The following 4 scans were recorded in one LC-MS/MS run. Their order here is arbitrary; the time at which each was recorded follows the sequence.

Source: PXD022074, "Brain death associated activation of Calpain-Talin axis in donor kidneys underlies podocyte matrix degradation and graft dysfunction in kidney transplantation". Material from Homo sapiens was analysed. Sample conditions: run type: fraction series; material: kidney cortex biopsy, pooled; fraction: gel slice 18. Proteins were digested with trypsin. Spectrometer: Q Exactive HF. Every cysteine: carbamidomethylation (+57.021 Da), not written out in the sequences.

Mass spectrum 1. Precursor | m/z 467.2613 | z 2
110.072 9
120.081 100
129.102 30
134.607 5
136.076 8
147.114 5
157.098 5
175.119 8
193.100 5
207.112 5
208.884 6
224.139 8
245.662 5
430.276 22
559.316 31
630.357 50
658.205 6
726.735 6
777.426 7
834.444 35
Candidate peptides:
- VGFAEAARL (confidence 0.99)
Fragment matches: 120.081: imm. F, 129.102: a2, 157.098: b2, 430.276: y4, 559.316: y5, 630.357: y6, 777.426: y7, 834.444: y8
RT: 45.5 min

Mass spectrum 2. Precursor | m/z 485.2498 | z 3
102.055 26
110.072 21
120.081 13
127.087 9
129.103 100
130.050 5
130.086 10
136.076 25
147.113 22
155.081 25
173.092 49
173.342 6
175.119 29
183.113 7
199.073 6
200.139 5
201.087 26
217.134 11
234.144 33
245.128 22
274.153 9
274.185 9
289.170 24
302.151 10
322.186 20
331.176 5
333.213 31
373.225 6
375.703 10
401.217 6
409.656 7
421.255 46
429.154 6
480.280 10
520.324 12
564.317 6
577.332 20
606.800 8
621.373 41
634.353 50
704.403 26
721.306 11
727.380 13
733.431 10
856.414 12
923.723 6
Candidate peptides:
- AKMSSSEVGPFVSK (confidence 0.99)
Fragment matches: 102.055: imm. E, 120.081: imm. F, 129.103: y1-H2O, 130.086: y1-NH3, 147.113: y1, 183.113: b2-NH3, 200.139: b2, 234.144: y2, 289.170: y5^2, 302.151: GPF internal, 331.176: b3, 333.213: y3, 401.217: VGPF internal, 480.280: y4, 577.332: y5, 634.353: y6
RT: 33.4 min

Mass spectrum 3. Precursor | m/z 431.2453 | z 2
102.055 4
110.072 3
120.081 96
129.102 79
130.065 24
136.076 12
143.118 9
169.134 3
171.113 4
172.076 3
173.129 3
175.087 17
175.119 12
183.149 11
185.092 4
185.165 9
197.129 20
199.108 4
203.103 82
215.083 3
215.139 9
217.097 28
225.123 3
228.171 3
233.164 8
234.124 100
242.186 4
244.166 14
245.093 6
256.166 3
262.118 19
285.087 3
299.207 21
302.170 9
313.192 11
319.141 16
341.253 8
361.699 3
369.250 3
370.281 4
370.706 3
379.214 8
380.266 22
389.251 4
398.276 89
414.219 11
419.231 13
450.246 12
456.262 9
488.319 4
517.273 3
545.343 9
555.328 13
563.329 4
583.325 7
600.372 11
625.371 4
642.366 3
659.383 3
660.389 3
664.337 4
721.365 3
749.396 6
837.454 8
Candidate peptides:
- NFGIKVPS (confidence 0.90)
Fragment matches: 120.081: imm. F, 185.092: y2-H2O, 203.103: y2, 234.124: a2, 245.093: b2-NH3, 262.118: b2, 299.207: GIK internal, 302.170: y3, 319.141: b3, 341.253: IKV internal, 398.276: GIKV internal, 600.372: y6, 642.366: b6-NH3, 659.383: b6
RT: 44.0 min

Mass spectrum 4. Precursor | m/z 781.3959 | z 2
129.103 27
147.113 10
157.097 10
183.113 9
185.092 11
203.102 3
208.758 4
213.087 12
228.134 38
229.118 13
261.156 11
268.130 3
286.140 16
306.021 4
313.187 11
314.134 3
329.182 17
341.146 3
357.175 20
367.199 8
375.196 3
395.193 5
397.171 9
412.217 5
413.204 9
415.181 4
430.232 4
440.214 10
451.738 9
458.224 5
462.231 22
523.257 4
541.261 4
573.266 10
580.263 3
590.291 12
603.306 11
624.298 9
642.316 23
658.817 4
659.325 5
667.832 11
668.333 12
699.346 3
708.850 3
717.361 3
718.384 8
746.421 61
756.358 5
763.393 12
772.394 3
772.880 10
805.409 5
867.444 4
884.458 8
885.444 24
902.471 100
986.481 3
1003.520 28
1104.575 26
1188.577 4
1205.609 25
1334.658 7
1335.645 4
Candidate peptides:
- AGVETTTPSKQSNNK (confidence 0.99)
Fragment matches: 129.103: y1-H2O, 147.113: y1, 157.097: GV internal, 185.092: PS internal, 203.102: TT internal, 228.134: b3, 229.118: VE internal, 261.156: y2, 268.130: GVE-H2O internal, 286.140: GVE internal, 313.187: PSK internal, 329.182: a4, 357.175: b4, 375.196: y3, 430.232: a5, 440.214: b5-H2O, 451.738: y8^2, 458.224: b5, 462.231: y4, 541.261: b6-H2O, 573.266: y5-NH3, 590.291: y5, 603.306: y11^2, 642.316: b7-H2O, 658.817: y12-H2O^2, 659.325: y12-NH3^2, 667.832: y12^2, 668.333: y12^2 13C, 699.346: b14-H2O^2, 708.850: y13-NH3^2, 717.361: y13^2, 718.384: y6, 772.394: p-H2O^2, 772.880: p-NH3^2, 805.409: y7, 884.458: y8-H2O, 885.444: y8-NH3, 902.471: y8, 986.481: y9-NH3, 1003.520: y9, 1104.575: y10, 1188.577: y11-NH3, 1205.609: y11, 1334.658: y12
RT: 19.1 min